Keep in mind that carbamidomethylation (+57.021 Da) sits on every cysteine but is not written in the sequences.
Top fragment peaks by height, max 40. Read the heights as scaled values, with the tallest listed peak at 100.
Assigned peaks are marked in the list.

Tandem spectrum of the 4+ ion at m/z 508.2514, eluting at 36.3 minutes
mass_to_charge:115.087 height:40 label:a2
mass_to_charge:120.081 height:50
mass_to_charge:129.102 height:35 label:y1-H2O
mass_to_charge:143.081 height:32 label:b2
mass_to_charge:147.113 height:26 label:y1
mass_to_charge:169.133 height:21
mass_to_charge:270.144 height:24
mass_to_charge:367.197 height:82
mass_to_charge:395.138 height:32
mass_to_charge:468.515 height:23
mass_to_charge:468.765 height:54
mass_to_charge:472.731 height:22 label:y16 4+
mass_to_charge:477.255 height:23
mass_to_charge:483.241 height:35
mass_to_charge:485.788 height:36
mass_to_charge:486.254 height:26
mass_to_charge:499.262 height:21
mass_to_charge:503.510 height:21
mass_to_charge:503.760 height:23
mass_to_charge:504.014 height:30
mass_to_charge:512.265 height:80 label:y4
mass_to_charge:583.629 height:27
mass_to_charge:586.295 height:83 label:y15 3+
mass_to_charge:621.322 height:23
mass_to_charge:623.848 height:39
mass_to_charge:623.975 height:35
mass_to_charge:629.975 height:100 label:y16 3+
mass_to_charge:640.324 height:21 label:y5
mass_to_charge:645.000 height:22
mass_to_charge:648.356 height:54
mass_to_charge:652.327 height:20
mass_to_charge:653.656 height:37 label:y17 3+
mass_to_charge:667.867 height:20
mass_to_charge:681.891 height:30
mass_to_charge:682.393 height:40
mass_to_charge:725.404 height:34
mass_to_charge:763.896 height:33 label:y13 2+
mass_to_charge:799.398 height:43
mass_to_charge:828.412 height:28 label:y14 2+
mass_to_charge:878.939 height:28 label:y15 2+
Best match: AAMTELKSCIDGLQPMHK
ID confidence: 0.90
PTMs: only the fixed ones; Monoisotopic mass: 2028.9795 Da; Residues the ladder does not order: L6-L13, P15-H17

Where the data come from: Experimental condition: run type: standard. Which fragmentation method? HCD. Origin: chemical peptide synthesis.